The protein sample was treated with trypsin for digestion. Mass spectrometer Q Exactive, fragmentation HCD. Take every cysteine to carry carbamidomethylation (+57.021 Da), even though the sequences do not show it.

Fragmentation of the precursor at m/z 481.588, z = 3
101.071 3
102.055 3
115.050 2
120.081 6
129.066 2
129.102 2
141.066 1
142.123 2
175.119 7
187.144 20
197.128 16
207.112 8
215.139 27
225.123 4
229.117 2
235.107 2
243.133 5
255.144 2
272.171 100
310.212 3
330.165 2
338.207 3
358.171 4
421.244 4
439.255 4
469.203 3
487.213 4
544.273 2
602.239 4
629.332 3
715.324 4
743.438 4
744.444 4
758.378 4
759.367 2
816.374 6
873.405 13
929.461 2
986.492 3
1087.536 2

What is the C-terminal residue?
Arginine, i.e. R.

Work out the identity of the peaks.
y1 +R (175.119), y2 +P (272.171), y4 +K(gg)D (629.332), y5 +E (758.378), y6 +D (873.405), y7 +L (986.492), y8 +T (1087.536), y8²⁺ (544.273), b2 +EL (243.133), y2-NH3 (255.144), b2-H2O (225.123), b3-H2O (338.207), b4-H2O (439.255), a1 (102.055), a2 (215.139), internal LD (229.117), internal TLD (330.165), internal K(gg)D (358.171), internal DEK(gg)-H2O (469.203), internal DEK(gg) (487.213), internal DEK(gg)D (602.239)

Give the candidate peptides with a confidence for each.
ELLTLDEK(gg)DPR
Confidence: 99%
Also possible: none

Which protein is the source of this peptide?
Small ribosomal subunit protein uS4 (Rps9, Q6ZWN5), residues 59 to 69.

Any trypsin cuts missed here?
Zero missed sites.

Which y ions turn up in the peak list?
y1, y2, y4, y5, y6, y7 and y8.